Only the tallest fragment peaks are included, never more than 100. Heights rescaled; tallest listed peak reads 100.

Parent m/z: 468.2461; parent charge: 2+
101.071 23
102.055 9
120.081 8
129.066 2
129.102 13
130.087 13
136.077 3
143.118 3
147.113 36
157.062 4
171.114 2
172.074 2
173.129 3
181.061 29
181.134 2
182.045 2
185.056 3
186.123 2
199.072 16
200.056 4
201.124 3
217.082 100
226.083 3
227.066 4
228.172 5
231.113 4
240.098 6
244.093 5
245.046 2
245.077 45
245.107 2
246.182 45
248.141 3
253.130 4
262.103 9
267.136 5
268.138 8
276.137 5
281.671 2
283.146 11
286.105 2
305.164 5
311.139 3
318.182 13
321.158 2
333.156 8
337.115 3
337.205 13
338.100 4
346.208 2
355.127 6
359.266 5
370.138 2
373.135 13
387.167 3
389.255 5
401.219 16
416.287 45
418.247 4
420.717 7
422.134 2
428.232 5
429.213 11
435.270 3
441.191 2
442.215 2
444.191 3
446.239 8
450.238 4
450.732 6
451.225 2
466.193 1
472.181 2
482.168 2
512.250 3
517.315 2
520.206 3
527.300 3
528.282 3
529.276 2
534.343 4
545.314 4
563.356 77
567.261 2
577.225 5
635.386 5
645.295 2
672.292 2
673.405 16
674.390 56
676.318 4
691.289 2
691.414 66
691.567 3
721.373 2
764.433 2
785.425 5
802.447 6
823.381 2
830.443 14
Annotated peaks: 217.082 a2, 563.356 y5, 691.414 y6, 674.390 y6-NH3, 416.287 y4, 246.182 y2, 245.077 b2, 147.113 y1, 101.071 Imm-Q, 130.087 y1-NH3, 318.182 internal FGI, 373.135 b3, 129.102 y1-H2O, 102.055 Imm-E, 333.156 internal QFG, 120.081 Imm-F, 446.239 internal QFGI, 355.127 b3-H2O, 802.447 y7-H2O, 228.172 y2-H2O, 359.266 y3, 577.225 b5, 276.137 internal QF, 227.066 b2-H2O, 143.118 internal GI-CO, 248.141 internal QF-CO, 520.206 b4, 171.114 internal GI, 346.208 y6^2
Call: DEQFGIVK
Probability correct: 99%
Modified residues: none
Calculated mass: 934.4760 Da
Share of listed intensity explained: 65%
Bond coverage: 6 of 7
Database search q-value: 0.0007
Observed mass: 934.478 Da
Cleavage: one end was not made by the enzyme
Residues the ladder does not order: D1-E2

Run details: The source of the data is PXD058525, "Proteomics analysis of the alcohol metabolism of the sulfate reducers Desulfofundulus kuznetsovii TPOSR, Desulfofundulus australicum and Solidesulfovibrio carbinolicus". The sample: organism: Desulfofundulus kuznetsovii; strain: TPOSR; material: cells; genotype: wild type; treatment: electron donor: butanol; dose: 5 mM; medium: sulfate basal medium with cobalt and vitamin B12; time: mid-exponential phase; setting: 55 °C. Cleavage enzyme: trypsin. Fragment spectra were generated by HCD and measured on Orbitrap Exploris 480.